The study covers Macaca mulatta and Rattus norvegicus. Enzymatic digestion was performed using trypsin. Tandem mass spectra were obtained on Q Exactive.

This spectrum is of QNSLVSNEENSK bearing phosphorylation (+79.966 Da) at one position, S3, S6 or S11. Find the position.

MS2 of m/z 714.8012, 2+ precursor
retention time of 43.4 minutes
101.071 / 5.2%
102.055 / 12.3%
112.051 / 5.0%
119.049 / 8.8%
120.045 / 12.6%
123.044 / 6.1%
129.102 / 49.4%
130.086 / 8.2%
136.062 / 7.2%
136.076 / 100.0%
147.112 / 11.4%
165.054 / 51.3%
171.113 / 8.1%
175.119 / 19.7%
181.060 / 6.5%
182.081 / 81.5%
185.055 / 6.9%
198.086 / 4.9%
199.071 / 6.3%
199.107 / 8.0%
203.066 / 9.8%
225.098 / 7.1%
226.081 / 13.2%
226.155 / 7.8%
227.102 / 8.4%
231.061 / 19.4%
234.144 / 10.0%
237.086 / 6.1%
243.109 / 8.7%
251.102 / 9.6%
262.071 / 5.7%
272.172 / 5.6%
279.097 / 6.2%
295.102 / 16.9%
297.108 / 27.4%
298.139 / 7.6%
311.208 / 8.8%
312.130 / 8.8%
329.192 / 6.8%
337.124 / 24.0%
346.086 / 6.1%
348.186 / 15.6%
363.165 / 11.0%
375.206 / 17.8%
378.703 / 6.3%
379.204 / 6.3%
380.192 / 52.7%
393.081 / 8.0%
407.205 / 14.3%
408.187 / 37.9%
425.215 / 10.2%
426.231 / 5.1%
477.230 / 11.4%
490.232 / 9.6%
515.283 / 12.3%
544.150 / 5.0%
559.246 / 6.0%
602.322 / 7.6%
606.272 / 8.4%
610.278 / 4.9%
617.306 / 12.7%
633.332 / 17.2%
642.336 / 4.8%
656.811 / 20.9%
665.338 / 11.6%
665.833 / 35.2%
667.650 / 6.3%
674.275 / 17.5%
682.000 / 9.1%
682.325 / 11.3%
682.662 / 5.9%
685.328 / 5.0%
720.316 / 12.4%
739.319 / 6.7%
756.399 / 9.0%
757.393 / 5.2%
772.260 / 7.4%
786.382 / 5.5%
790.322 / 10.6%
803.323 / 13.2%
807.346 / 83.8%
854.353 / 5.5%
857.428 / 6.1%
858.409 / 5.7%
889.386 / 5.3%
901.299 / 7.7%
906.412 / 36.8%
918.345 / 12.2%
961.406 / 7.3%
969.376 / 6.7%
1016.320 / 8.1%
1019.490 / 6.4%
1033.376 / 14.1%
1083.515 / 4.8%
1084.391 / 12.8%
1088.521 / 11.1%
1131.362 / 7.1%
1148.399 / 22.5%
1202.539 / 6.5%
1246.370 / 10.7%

The modification is on S3: QNS[Phospho]LVSNEENSK. Take y(7) at 807.346, y(8) at 906.412 and y(9) at 1019.490: this evidence fits S3 and not S6. ion(s): y(3) at 348.186, y(7) at 807.346 and y(8) at 906.412 | fits: S3 | does not fit: S11.

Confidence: 0.99
Assigned peaks:
101.071	a(1)
102.055	immonium E
129.102	y(1)-H2O
130.086	y(1)-NH3
147.112	y(1)
225.098	b(2)-H2O
226.081	b(2)-NH3
234.144	y(2)
243.109	b(2)
312.130	b(3)-H3PO4
348.186	y(3)
393.081	b(3)-NH3
425.215	b(4)-H3PO4
477.230	y(4)
606.272	y(5)
720.316	y(6)
790.322	y(7)-NH3
807.346	y(7)
889.386	y(8)-NH3
906.412	y(8)
1019.490	y(9)
1088.521	y(10)-H3PO4